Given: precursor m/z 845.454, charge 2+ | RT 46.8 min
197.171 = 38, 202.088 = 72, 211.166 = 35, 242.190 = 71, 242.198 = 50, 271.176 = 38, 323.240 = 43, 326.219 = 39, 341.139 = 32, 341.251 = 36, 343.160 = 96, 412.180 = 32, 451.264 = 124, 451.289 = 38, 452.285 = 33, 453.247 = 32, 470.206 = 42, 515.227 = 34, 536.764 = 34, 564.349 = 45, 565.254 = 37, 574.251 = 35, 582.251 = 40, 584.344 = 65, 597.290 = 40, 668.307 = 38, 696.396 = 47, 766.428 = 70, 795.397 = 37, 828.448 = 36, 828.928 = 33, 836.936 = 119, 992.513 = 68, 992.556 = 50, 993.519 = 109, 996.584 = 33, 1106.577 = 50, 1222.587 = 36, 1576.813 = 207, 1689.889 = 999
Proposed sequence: LKVQDNPEAMIYLR [firm]
Mods: none | Chemical formula: C75H124N20O22S | Share of listed intensity explained: 67% | Bond coverage: 8 of 13 | Measured neutral mass: 1688.893 Da | Residues the ladder does not order: Q4-D5, P7-E8, A9-M10, Y12-R14
Identified fragments: 242.19 is b2, 271.18 is y2-NH3, 323.24 is b3-H2O, 341.25 is b3, 343.16 is int VQD, 412.18 is int NPEA, 451.26 is y3, 452.29 is b4-NH3, 564.35 is y4, 584.34 is b5, 766.43 is y6, 836.94 is prec-NH3 2+, 992.51 is y8, 1106.58 is y9, 1576.81 is y13, 1689.89 is prec

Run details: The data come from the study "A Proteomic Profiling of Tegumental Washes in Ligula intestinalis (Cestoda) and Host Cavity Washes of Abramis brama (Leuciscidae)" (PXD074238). Conditions of this sample: extract: PBS wash with protease inhibitors. The peptides result from digestion with trypsin. Analysis was carried out on timsTOF Pro.